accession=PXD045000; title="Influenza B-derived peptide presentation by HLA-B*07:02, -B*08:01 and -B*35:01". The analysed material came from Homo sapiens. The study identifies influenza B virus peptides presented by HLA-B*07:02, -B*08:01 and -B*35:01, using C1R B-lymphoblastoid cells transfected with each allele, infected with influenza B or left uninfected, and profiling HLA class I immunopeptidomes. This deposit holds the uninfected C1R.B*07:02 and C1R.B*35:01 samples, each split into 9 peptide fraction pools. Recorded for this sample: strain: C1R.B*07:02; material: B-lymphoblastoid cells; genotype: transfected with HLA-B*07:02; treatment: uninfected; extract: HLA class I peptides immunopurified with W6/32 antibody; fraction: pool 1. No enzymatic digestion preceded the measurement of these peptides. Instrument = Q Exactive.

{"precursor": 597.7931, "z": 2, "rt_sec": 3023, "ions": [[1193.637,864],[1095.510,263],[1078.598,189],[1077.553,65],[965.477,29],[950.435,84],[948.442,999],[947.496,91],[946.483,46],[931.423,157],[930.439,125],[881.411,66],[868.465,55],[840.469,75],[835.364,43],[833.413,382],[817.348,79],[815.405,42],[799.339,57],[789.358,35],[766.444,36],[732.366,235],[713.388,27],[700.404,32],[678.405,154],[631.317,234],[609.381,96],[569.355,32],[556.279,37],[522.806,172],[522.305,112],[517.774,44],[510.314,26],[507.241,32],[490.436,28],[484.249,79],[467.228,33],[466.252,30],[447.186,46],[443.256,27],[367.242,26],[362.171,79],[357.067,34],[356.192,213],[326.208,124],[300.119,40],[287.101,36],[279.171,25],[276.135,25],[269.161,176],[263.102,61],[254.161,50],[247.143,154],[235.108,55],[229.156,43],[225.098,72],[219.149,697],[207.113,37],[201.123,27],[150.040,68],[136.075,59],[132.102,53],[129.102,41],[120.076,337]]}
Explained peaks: 132.102: y1 +L | 269.161: y2 +H | 356.192: y3 +S | 484.249: y4 +Q | 631.317: y5 +F | 732.366: y6 +T | 833.413: y7 +T | 948.442: y8 +D | 1095.510: y9 +F | 247.143: b2 +VF | 362.171: b3 +D | 467.228: y4-NH3 | 815.405: y7-H2O | 930.439: y8-H2O | 931.423: y8-NH3 | 219.149: a2 | 225.098: SH internal | 235.108: FD-CO internal | 263.102: FD internal | 276.135: FQ internal
Suggested sequence: VFDTTFQSHL
ID confidence: firm
PTMs: none; Formula: C55H79N13O17; Calculated mass: 1193.5717 Da; Mass error: -0.0 ppm; Source protein: Mitotic checkpoint serine/threonine-protein kinase BUB1 beta (BUB1B, O60566)